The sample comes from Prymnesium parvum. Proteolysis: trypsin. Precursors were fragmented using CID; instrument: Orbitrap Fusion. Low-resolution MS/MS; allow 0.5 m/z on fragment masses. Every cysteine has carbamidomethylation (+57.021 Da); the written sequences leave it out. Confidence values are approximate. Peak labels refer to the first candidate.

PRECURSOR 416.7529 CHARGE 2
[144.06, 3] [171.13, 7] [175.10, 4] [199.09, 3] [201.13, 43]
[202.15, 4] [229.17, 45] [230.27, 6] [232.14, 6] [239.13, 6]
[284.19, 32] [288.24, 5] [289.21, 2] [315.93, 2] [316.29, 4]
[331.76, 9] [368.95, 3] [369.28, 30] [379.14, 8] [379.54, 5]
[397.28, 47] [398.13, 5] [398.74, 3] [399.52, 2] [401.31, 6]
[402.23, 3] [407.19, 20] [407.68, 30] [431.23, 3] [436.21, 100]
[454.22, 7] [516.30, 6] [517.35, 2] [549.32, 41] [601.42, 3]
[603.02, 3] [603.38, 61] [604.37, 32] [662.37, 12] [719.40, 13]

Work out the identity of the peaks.
* 175.10 = y1
* 232.14 = y2
* 379.14 = y3
* 436.21 = y4
* 549.32 = y5
* 662.37 = y6
* 331.76 = y6(2+)
* 719.40 = y7
* 171.13 = b2
* 284.19 = b3
* 397.28 = b4
* 454.22 = b5
* 601.42 = b6
* 369.28 = a4
* 407.68 = p-H2O(2+)
* 398.13 = b4 iso1

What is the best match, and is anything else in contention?
LGLLGFGR, 99%

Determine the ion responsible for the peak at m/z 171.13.
m/z 171.13 is labelled b2, which refers to the first 2 residues (LG), charge 1+.

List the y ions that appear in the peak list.
y1, y2, y3, y4, y5, y6 and y7.

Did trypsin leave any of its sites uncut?
There are none.

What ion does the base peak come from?
m/z 436.21 is identified as y4, representing the last 4 residues (GFGR), charge 1+.